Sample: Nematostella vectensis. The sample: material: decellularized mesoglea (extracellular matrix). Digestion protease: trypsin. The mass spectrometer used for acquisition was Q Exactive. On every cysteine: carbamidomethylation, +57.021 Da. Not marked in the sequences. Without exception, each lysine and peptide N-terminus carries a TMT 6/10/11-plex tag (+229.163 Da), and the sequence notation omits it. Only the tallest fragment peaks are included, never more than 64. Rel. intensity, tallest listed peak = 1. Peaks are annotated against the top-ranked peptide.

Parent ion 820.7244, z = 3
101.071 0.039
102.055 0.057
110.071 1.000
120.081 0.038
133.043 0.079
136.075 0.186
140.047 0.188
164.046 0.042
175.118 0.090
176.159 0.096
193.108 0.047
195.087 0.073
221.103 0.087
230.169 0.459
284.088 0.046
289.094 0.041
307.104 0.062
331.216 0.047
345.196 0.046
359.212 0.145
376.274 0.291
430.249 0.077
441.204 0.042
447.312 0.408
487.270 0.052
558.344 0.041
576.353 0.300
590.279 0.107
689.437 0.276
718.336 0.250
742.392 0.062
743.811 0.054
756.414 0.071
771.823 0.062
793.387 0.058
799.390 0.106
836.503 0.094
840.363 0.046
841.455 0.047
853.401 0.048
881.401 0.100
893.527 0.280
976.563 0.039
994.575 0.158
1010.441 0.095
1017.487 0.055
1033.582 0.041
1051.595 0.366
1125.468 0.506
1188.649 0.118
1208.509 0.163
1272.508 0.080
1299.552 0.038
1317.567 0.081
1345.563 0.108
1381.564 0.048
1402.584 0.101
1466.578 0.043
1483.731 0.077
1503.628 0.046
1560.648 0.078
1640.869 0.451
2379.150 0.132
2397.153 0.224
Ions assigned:
376.27 y1
447.31 y2
576.35 y3
689.44 y4
836.50 y5
893.53 y6
994.58 y7
1051.60 y8
1188.65 y9
359.21 b1
430.25 b2
590.28 b3
718.34 b4
881.40 b5
1010.44 b6
1125.47 b7
1272.51 b8
1466.58 b10
558.34 y3-18
976.56 y7-18
1033.58 y8-18
1208.51 b8-64
1345.56 b9-64
1402.58 b10-64
1503.63 b11-64
1560.65 b12-64
331.22 a1
853.40 a5
799.39 precursor-64^3
195.09 int(HG)
289.09 int(CQ)
101.07 Imm-Q
102.06 Imm-E
110.07 Imm-H
120.08 Imm-F
133.04 Imm-C(cam)
136.08 Imm-Y
230.17 intact tag
Best candidate: EACQYEDM(+15.99)HGTGFLEAK
Estimated confidence: 0.99
Modified residues: oxidation on M8 | Chemical formula: C100[13C]8H164N24[15N]2O35S2 | Theoretical neutral mass: 2459.1503 Da | Precursor mass error: +0.4 ppm | Organism: Nematostella vectensis | Order not shown by the fragments: none